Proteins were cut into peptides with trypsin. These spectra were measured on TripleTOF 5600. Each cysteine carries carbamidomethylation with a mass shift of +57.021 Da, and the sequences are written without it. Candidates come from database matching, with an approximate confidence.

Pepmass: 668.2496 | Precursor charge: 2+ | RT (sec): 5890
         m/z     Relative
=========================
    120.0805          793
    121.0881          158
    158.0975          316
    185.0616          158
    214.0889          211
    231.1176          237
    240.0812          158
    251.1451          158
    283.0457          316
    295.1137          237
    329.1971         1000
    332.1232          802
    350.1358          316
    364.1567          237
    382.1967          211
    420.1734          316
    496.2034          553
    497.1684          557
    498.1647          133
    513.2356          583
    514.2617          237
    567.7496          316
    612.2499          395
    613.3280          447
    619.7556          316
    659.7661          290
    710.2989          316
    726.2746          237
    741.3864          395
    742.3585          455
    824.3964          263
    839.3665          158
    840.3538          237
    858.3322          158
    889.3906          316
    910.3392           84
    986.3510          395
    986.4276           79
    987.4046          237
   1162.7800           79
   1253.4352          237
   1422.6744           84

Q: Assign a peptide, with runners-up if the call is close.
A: DSFM[Oxidation]EVDS[Phospho]PGR, probability 0.99

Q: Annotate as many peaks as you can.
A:
- 120.08: imm F
- 329.20: y(3)
- 332.12: b(3)-H2O
- 350.14: b(3)
- 420.17: y(7)++
- 496.20: y(4)
- 497.17: b(4)
- 513.24: y(5)-H3PO4
- 710.30: y(6)
- 986.35: y(8)

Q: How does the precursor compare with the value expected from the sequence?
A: The deviation from the calculated m/z of 668.2498 is -0.3 ppm.

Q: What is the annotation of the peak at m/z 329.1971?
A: Ion y(3) is the peak at m/z 329.1971: the last 3 residues (PGR), charge 1+.